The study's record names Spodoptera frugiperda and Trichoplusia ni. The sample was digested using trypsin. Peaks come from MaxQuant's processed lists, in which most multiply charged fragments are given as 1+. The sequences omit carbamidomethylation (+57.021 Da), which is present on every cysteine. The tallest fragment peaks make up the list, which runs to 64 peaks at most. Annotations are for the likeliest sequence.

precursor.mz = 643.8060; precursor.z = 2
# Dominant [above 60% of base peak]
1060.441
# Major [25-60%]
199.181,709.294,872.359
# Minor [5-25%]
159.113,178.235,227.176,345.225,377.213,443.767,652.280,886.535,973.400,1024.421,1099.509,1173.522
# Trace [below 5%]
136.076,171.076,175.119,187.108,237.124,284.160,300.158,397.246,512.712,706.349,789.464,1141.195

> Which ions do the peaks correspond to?
175.119 y1; 377.213 y3; 709.294 y6; 872.359 y7; 973.400 y8; 1060.441 y9; 1173.522 y10; 227.176 b2; 397.246 b4-H2O; 199.181 a2; 136.076 imm(Y)

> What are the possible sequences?
LLSTYGCDTTR
ID confidence: 99%

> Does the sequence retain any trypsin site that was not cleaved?
None.

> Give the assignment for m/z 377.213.
m/z 377.213 is assigned as y3, that is, the last 3 residues (TTR), charge 1+.